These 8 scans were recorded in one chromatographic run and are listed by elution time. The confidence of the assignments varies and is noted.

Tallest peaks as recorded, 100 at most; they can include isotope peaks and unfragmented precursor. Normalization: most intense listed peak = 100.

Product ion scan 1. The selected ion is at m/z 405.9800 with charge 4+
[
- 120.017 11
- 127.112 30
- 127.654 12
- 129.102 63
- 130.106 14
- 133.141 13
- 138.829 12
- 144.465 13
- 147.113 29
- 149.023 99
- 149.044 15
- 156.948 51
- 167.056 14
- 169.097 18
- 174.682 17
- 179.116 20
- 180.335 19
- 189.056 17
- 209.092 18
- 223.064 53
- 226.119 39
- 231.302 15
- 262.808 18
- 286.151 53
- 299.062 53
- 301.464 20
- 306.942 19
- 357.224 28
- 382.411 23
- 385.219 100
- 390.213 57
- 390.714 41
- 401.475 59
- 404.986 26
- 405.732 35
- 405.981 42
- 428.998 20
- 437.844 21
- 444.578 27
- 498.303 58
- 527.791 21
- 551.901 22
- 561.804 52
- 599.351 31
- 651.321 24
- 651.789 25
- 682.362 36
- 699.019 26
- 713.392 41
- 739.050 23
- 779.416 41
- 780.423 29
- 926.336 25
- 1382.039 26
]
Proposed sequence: REVLTNKPAQGHAAK picked at isotope +1 - 99%
Interpreted peaks: 129.102 = y1-H2O, 130.106 = y1-H2O isotope, 147.113 = y1, 169.097 = int. PA, 286.151 = b2, 357.224 = a3, 385.219 = b3, 390.213 = y8^2+, 390.714 = y8^2+ isotope, 401.475 = precursor-NH3^4+, 405.732 = precursor^4+, 405.981 = precursor^4+ isotope, 444.578 = b12^3+, 498.303 = b4, 561.804 = y11^2+, 599.351 = b5, 682.362 = y7, 713.392 = b6, 779.416 = y8, 780.423 = y8 isotope

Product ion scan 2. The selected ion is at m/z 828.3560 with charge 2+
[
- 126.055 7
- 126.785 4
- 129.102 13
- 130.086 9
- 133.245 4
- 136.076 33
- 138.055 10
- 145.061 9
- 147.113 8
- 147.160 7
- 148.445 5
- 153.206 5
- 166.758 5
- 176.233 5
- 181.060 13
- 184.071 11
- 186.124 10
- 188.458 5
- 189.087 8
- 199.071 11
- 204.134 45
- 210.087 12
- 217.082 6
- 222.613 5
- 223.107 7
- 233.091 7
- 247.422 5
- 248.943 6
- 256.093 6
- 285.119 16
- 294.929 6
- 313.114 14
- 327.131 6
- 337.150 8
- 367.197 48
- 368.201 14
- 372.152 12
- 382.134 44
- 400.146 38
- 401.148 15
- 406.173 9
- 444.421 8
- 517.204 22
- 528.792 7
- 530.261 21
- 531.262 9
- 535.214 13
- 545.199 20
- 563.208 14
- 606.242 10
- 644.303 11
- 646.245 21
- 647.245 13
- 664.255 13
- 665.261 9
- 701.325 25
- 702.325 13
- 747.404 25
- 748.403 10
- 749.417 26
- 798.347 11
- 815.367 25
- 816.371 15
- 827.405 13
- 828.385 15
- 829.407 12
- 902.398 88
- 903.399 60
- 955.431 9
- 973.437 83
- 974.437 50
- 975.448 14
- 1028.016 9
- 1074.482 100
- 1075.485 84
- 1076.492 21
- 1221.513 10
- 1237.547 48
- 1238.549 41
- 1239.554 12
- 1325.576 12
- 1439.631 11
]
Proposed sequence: ESGGSYTASNGNYYGK picked at isotope +1 - 99%
Interpreted peaks: 129.102 = y1-H2O, 130.086 = y1-NH3, 136.076 = immonium Y, 145.061 = int. SG, 147.113 = y1, 186.124 = y2-H2O, 189.087 = a2, 199.071 = b2-H2O, 204.134 = y2, 217.082 = b2, 256.093 = b3-H2O, 313.114 = b4-H2O, 327.131 = int. YY, 367.197 = y3, 368.201 = y3 isotope, 400.146 = b5-H2O, 401.148 = b5-H2O isotope, 530.261 = y4, 531.262 = y4 isotope, 563.208 = b6-H2O, 644.303 = y5, 664.255 = b7-H2O, 665.261 = b7-H2O isotope, 701.325 = y6, 702.325 = y6 isotope, 798.347 = y7-NH3, 815.367 = y7, 816.371 = y7 isotope, 902.398 = y8, 903.399 = y8 isotope, 955.431 = y9-H2O, 973.437 = y9, 974.437 = y9 isotope, 975.448 = y9 2nd isotope, 1074.482 = y10, 1075.485 = y10 isotope, 1076.492 = y10 2nd isotope, 1237.547 = y11, 1238.549 = y11 isotope, 1239.554 = y11 2nd isotope

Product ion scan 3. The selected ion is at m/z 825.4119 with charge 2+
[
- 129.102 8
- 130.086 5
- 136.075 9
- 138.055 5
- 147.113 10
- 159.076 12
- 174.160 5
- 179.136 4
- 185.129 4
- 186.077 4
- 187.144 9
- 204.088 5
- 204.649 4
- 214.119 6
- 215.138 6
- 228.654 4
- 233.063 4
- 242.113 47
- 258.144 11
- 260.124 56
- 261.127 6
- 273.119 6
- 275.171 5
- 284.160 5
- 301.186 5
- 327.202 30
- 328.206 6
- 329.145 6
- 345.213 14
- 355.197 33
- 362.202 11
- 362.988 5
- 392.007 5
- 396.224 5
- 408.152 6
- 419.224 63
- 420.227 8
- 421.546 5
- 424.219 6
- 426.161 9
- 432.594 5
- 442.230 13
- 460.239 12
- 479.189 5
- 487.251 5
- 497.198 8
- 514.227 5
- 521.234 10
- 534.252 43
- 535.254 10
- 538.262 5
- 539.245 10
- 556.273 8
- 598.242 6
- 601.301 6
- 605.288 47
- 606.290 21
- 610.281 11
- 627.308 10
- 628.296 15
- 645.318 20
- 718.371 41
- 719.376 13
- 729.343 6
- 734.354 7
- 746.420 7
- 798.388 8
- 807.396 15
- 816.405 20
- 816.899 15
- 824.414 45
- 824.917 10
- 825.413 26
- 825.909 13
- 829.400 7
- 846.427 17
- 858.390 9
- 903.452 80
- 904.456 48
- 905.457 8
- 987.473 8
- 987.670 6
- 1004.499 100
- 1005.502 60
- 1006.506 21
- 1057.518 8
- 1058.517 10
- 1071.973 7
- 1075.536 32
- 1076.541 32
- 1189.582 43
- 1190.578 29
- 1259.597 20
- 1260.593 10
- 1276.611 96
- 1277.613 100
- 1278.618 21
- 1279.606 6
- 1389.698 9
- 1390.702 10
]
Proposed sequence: TGTISNATGQLADGSQK picked at isotope +1 - 99%
Interpreted peaks: 129.102 = y1-H2O, 130.086 = y1-NH3, 147.113 = y1, 159.076 = b2, 185.129 = int. LA, 187.144 = int. TI-CO, 215.138 = int. TI, 242.113 = b3-H2O, 258.144 = y2-NH3, 260.124 = b3, 261.127 = b3 isotope, 273.119 = int. SNA, 275.171 = y2, 355.197 = b4-H2O, 362.202 = y3, 419.224 = y4, 420.227 = y4 isotope, 442.230 = b5-H2O, 460.239 = b5, 534.252 = y5, 535.254 = y5 isotope, 556.273 = b6-H2O, 605.288 = y6, 606.290 = y6 isotope, 627.308 = b7-H2O, 628.296 = b7-NH3, 645.318 = b7, 718.371 = y7, 719.376 = y7 isotope, 729.343 = b8-NH3, 829.400 = y8-NH3, 846.427 = y8, 903.452 = y9, 904.456 = y9 isotope, 905.457 = y9 2nd isotope, 987.473 = y10-NH3, 1004.499 = y10, 1005.502 = y10 isotope, 1006.506 = y10 2nd isotope, 1057.518 = y11-H2O, 1058.517 = y11-NH3, 1075.536 = y11, 1076.541 = y11 isotope, 1189.582 = y12, 1190.578 = y12 isotope, 1276.611 = y13, 1277.613 = y13 isotope, 1278.618 = y13 2nd isotope, 1389.698 = y14, 1390.702 = y14 isotope

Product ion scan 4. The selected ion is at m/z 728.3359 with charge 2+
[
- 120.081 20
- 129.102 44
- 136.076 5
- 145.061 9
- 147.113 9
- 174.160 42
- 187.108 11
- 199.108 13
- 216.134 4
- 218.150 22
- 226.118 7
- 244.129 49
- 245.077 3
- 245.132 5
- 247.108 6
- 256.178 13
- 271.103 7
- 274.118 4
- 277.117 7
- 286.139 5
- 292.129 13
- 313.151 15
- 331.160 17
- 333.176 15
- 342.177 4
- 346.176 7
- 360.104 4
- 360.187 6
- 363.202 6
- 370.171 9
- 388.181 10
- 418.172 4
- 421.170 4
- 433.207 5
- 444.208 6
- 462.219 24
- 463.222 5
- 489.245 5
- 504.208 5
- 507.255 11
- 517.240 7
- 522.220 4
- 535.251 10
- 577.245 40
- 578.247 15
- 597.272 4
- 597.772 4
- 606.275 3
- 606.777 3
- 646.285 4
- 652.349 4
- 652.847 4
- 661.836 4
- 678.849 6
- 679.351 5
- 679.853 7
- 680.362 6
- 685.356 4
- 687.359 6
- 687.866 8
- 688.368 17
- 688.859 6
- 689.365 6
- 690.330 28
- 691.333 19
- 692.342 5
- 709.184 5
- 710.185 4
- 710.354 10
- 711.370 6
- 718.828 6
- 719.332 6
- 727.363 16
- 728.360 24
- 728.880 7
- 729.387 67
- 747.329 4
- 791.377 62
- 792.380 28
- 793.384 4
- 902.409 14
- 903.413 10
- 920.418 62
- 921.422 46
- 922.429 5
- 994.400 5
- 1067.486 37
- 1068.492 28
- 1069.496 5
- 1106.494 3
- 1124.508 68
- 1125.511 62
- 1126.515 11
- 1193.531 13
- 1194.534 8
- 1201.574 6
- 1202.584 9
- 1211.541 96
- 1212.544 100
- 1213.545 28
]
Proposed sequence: SGVSGFETIDEDAK picked at isotope +1 - 99%
Interpreted peaks: 120.081 = immonium F, 129.102 = y1-H2O, 145.061 = b2, 147.113 = y1, 187.108 = int. VS, 216.134 = a3, 218.150 = y2, 226.118 = b3-H2O, 244.129 = b3, 245.077 = int. DE, 245.132 = b3 isotope, 274.118 = int. SGF-H2O, 277.117 = int. FE, 292.129 = int. SGF, 313.151 = b4-H2O, 331.160 = b4, 333.176 = y3, 360.104 = int. DED, 360.187 = a5, 370.171 = b5-H2O, 388.181 = b5, 421.170 = int. SGFE, 444.208 = y4-H2O, 462.219 = y4, 463.222 = y4 isotope, 507.255 = a6, 517.240 = b6-H2O, 535.251 = b6, 577.245 = y5, 578.247 = y5 isotope, 597.272 = y11-H2O^2+, 597.772 = y11-H2O^2+ isotope, 606.275 = y11^2+, 606.777 = y11^2+ isotope, 646.285 = b7-H2O, 690.330 = y6, 691.333 = y6 isotope, 692.342 = y6 2nd isotope, 718.828 = precursor-H2O^2+, 719.332 = precursor-H2O^2+ isotope, 747.329 = b8-H2O, 791.377 = y7, 792.380 = y7 isotope, 793.384 = y7 2nd isotope, 902.409 = y8-H2O, 903.413 = y8-H2O isotope, 920.418 = y8, 921.422 = y8 isotope, 922.429 = y8 2nd isotope, 1067.486 = y9, 1068.492 = y9 isotope, 1069.496 = y9 2nd isotope, 1106.494 = y10-H2O, 1124.508 = y10, 1125.511 = y10 isotope, 1126.515 = y10 2nd isotope, 1193.531 = y11-H2O, 1194.534 = y11-H2O isotope, 1211.541 = y11, 1212.544 = y11 isotope, 1213.545 = y11 2nd isotope

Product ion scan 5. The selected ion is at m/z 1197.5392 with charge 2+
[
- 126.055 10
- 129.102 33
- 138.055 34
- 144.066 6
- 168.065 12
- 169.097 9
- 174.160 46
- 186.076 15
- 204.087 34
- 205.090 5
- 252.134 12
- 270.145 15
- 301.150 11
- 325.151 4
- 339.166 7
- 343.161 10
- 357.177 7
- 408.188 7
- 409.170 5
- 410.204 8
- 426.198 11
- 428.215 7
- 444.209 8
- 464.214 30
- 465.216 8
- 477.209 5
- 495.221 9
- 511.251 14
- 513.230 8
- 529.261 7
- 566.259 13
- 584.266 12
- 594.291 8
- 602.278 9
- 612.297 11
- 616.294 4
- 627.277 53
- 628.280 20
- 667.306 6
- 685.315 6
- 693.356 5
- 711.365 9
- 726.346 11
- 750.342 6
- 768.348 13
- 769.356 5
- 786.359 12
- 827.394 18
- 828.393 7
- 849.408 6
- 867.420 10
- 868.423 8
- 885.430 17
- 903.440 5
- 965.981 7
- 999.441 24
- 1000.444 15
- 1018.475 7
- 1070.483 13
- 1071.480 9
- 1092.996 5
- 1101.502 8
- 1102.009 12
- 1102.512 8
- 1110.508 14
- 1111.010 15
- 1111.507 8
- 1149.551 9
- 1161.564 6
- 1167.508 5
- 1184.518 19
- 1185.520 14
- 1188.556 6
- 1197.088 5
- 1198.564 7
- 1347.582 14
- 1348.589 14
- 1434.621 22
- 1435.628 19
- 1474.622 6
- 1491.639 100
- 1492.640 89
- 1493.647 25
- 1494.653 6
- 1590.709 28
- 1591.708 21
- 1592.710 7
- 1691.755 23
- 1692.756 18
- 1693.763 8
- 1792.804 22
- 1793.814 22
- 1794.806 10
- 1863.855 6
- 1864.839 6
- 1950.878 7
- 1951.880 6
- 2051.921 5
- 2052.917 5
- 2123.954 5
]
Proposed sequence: SSPATSATTVGSYNAGDTVYYN[Ammonia-loss]GK - 70%
Interpreted peaks: 129.102 = y1-H2O, 169.097 = int. PA, 252.134 = int. PAT-H2O, 270.145 = int. PAT, 301.150 = y3, 325.151 = b4-H2O, 343.161 = b4, 357.177 = int. SPAT, 426.198 = b5-H2O, 428.215 = int. PATSA, 444.209 = b5, 464.214 = y4, 465.216 = y4 isotope, 513.230 = b6-H2O, 529.261 = int. PATSAT, 584.266 = b7-H2O, 602.278 = b7, 627.277 = y5, 628.280 = y5 isotope, 685.315 = b8-H2O, 726.346 = y6, 786.359 = b9-H2O, 827.394 = y7, 828.393 = y7 isotope, 885.430 = b10-H2O, 903.440 = b10, 999.441 = y9, 1000.444 = y9 isotope, 1070.483 = y10, 1071.480 = y10 isotope, 1101.502 = y22-H2O^2+, 1102.009 = y22-H2O^2+ isotope, 1102.512 = y22-H2O^2+ 2nd isotope, 1110.508 = y22^2+, 1111.010 = y22^2+ isotope, 1111.507 = y22^2+ 2nd isotope, 1184.518 = y11, 1185.520 = y11 isotope, 1347.582 = y12, 1348.589 = y12 isotope, 1434.621 = y13, 1435.628 = y13 isotope, 1474.622 = y14-NH3, 1491.639 = y14, 1492.640 = y14 isotope, 1493.647 = y14 2nd isotope, 1494.653 = y14 3rd isotope, 1590.709 = y15, 1591.708 = y15 isotope, 1592.710 = y15 2nd isotope, 1691.755 = y16, 1692.756 = y16 isotope, 1693.763 = y16 2nd isotope, 1792.804 = y17, 1793.814 = y17 isotope, 1794.806 = y17 2nd isotope, 1863.855 = y18, 1950.878 = y19, 1951.880 = y19 isotope, 2051.921 = y20, 2052.917 = y20 isotope

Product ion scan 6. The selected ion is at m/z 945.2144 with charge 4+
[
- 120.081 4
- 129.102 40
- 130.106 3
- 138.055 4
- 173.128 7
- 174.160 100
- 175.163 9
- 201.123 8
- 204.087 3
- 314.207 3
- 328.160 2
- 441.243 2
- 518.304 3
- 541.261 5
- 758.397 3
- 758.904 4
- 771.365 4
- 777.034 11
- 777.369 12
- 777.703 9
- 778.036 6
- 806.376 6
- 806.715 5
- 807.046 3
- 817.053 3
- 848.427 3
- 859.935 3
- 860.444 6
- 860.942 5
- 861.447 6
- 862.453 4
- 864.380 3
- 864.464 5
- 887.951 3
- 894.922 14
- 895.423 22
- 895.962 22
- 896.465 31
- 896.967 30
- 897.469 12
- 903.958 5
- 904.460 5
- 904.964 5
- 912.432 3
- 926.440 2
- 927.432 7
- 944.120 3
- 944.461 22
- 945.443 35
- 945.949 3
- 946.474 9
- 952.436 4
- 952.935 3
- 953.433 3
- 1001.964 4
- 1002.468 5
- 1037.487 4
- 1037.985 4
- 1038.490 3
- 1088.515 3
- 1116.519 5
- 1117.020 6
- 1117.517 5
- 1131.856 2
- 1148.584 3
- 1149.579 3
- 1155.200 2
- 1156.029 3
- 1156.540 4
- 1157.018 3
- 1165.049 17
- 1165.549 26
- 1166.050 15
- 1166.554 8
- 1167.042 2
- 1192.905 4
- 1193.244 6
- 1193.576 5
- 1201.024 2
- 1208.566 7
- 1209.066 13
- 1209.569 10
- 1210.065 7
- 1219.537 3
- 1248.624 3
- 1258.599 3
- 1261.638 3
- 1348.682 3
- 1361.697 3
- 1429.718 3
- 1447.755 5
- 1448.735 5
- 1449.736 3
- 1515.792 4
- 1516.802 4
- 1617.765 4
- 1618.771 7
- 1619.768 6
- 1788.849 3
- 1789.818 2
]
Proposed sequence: TVLADGSKPASSFVSPGTAVDPTTNRDFSAETSFSTK picked at isotope +2 - 90%
Interpreted peaks: 120.081 = immonium F, 129.102 = y1-H2O, 130.106 = y1-H2O isotope, 173.128 = a2, 201.123 = b2, 314.207 = b3, 541.261 = int. PGTAVD, 777.034 = y22^3+, 777.369 = y22^3+ isotope, 777.703 = y22^3+ 2nd isotope, 778.036 = y22^3+ 3rd isotope, 894.922 = y16^2+, 895.423 = y16^2+ isotope, 952.436 = y17^2+, 952.935 = y17^2+ isotope, 953.433 = y17^2+ 2nd isotope, 1001.964 = y18^2+, 1002.468 = y18^2+ isotope, 1037.487 = y19^2+, 1037.985 = y19^2+ isotope, 1038.490 = y19^2+ 2nd isotope, 1116.519 = y21^2+, 1117.020 = y21^2+ isotope, 1117.517 = y21^2+ 2nd isotope, 1165.049 = y22^2+, 1165.549 = y22^2+ isotope, 1166.050 = y22^2+ 2nd isotope, 1166.554 = y22^2+ 3rd isotope, 1208.566 = y23^2+, 1209.066 = y23^2+ isotope, 1209.569 = y23^2+ 2nd isotope, 1210.065 = y23^2+ 3rd isotope, 1261.638 = b13, 1429.718 = b15-H2O, 1788.849 = y16

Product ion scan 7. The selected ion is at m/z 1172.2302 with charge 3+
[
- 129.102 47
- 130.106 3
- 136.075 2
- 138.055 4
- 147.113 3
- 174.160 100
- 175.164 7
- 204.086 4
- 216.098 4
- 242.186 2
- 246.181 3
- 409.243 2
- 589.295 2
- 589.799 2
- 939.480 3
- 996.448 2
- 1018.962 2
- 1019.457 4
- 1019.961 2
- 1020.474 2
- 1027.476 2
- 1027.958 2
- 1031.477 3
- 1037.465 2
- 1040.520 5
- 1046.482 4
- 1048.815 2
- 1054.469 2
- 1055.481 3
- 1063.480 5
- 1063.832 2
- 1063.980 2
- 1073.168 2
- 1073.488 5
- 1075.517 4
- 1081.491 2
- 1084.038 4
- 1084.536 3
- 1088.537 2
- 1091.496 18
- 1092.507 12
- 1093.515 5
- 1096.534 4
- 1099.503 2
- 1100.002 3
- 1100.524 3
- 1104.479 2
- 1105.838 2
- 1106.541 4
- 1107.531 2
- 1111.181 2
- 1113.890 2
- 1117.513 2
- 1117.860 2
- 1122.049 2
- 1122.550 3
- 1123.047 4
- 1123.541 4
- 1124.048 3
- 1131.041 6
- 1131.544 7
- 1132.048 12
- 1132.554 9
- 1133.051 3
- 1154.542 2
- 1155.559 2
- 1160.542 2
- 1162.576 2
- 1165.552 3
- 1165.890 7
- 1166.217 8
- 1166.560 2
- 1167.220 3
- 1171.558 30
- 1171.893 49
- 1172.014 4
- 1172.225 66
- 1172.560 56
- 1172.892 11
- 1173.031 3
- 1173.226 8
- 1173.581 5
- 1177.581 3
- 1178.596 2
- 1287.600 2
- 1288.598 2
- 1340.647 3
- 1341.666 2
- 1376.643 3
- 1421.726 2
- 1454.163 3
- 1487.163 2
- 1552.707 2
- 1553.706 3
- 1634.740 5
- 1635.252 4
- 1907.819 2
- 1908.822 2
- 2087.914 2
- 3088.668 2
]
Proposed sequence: SQADFVINRVQYGSSYEDLYHTSNESLYVK picked at isotope +2 - 90%
Interpreted peaks: 129.102 = y1-H2O, 130.106 = y1-H2O isotope, 136.075 = immonium Y, 147.113 = y1, 216.098 = b2, 246.181 = y2, 409.243 = y3, 589.295 = y10^2+, 589.799 = y10^2+ isotope, 939.480 = y8, 1040.520 = y9, 1046.482 = y18^2+, 1160.542 = y10-NH3, 1165.552 = precursor-H2O^3+, 1165.890 = precursor-H2O^3+ isotope, 1166.217 = precursor-H2O^3+ 2nd isotope, 1166.560 = precursor-H2O^3+ 3rd isotope, 1171.558 = precursor^3+, 1171.893 = precursor^3+ isotope, 1172.225 = precursor^3+ 2nd isotope, 1172.560 = precursor^3+ 3rd isotope, 1177.581 = y10, 1287.600 = b22^2+, 1340.647 = y11, 1376.643 = y23^2+, 1421.726 = b12, 1487.163 = b26-H2O^2+, 1552.707 = b27^2+

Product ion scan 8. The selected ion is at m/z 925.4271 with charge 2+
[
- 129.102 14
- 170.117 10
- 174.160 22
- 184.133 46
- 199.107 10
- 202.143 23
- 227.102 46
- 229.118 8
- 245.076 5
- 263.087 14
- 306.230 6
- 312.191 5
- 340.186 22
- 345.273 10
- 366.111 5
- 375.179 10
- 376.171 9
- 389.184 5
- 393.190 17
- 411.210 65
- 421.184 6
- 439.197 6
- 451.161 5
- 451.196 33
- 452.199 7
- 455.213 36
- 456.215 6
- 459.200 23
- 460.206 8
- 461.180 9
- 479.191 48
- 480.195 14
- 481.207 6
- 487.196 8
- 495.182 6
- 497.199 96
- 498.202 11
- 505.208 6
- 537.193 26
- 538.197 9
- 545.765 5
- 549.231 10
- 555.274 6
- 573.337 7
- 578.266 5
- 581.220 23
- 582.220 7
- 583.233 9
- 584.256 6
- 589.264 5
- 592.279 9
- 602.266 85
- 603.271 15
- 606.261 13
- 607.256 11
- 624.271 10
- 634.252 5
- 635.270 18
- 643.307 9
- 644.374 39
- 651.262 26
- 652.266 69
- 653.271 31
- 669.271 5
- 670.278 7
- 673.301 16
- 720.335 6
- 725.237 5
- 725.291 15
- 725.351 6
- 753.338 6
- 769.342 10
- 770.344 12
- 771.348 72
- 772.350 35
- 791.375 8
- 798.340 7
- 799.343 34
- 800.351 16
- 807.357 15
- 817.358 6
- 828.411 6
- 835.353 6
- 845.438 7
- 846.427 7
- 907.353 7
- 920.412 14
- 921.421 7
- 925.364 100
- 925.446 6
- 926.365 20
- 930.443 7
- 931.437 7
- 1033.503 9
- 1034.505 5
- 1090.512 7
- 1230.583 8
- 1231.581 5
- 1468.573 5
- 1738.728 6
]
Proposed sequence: IW[Dioxidation]M[Oxidation]IQAELGSAPEIDE - 90%
Interpreted peaks: 245.076 = y2-H2O, 263.087 = y2, 340.186 = int. PEI, 376.171 = y3, 389.184 = int. M[Oxidation]IQ, 451.196 = a3, 452.199 = a3 isotope, 455.213 = int. PEID, 456.215 = int. PEID isotope, 461.180 = b3-H2O, 479.191 = b3, 480.195 = b3 isotope, 487.196 = y4-H2O, 505.208 = y4, 584.256 = y5-H2O, 592.279 = b4, 602.266 = y5, 603.271 = y5 isotope, 607.256 = int. W[Dioxidation]M[Oxidation]IQ, 673.301 = y6, 720.335 = b5, 791.375 = b6, 799.343 = y8-H2O, 800.351 = y8-H2O isotope, 817.358 = y8, 920.412 = b7, 921.421 = b7 isotope, 930.443 = y9, 1033.503 = b8, 1034.505 = b8 isotope, 1090.512 = b9, 1230.583 = b11-H2O, 1231.581 = b11-H2O isotope

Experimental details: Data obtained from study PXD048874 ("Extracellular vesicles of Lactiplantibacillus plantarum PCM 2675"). Proteins carried in extracellular vesicles of the probiotic Lactiplantibacillus plantarum PCM 2675 were identified by shotgun proteomics. Vesicles were isolated from cells grown on MRS agar, and two biological replicates were analysed; there is no comparison group in this dataset. Conditions of this sample: organism: Lactiplantibacillus plantarum; strain: PCM 2675; material: extracellular vesicles; medium: MRS agar. The digest was prepared with trypsin. Instrument: Q Exactive HF.